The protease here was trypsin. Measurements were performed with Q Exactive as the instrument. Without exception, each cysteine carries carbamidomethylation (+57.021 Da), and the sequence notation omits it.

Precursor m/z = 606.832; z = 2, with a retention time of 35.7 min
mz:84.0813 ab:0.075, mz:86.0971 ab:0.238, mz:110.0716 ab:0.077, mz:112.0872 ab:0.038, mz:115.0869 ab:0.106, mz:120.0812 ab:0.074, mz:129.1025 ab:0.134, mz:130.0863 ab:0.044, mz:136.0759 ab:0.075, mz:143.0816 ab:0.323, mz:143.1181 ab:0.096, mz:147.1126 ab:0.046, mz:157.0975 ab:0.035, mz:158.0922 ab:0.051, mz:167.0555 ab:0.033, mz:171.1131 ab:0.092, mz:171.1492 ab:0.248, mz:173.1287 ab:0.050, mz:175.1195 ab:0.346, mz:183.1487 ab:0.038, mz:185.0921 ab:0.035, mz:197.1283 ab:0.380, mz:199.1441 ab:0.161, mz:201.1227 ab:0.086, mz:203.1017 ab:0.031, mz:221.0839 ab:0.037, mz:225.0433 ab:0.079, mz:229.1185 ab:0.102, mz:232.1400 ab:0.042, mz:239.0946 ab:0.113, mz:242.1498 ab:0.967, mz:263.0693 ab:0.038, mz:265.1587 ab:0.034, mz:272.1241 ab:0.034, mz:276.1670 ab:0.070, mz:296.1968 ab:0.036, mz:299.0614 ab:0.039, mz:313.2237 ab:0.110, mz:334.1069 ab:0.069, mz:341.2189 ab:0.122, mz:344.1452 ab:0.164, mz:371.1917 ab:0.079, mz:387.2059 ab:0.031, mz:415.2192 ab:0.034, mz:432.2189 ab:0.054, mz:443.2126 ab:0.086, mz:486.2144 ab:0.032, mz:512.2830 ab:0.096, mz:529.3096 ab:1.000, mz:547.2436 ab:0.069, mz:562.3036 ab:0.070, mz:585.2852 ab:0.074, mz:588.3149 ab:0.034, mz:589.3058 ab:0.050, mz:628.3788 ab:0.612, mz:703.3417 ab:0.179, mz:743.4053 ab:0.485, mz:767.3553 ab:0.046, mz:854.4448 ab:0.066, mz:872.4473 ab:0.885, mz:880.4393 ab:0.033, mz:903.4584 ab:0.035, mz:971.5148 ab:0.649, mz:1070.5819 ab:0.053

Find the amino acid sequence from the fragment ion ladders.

The neutral mass of the precursor (m/z 606.832, 2+) is 1211.649 Da.

y ladder (C-terminus first), start = water + proton (19.018):
y1 175.1195: +156.1017 = R
y2 276.1670: +101.0475 = T
y(n) 529.3096: +253.1426 = possibly P + R
y(n) 628.3788: +99.0692 = V
y(n) 743.4053: +115.0265 = D
y(n) 872.4473: +129.0420 = E
y(n) 971.5148: +99.0675 = V
y(n) 1070.5819: +99.0671 = V
Going from the last y ion to the whole peptide (MH+): 142.07 = a mass that would fit A + A

b series (read from the N-terminus; start 1.007, a proton):
b2 143.0816: +142.0743 = a mass that would fit A + A
b3 242.1498: +99.0682 = V
b4 341.2189: +99.0691 = V
b6 585.2852: +244.0663 = possibly D + E

Reading, N- to C-terminus: [142.0743]VVEDV[253.1426]TR (unresolved stretches are given as masses).

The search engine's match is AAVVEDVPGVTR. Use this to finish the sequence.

The gap of 142.0743 is AA, calculated 142.074.
The gap of 253.1426 is PGV, calculated 253.143.
Calculated mass 1211.651 Da; observed 1211.649 Da.

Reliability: high, 99%
Annotated peaks:
mz,ion
112.0872,immonium R-NH3
115.0869,a_2
129.1025,internal GV-CO
143.0816,b_2
143.1181,internal AV-CO
157.0975,internal GV
158.0922,y_1-NH3
171.1131,internal AV
171.1492,internal VV-CO
173.1287,internal VT-CO
175.1195,y_1
197.1283,internal VP
199.1441,internal VV
201.1227,internal VT
229.1185,internal VE
242.1498,b_3
276.1670,y_2
313.2237,a_4
341.2189,b_4
344.1452,internal VED
443.2126,internal VVED
512.2830,y_5-NH3
529.3096,y_5
562.3036,y_11-H2O(2+)
585.2852,b_6
628.3788,y_6
743.4053,y_7
854.4448,y_8-H2O
872.4473,y_8
971.5148,y_9
1070.5819,y_10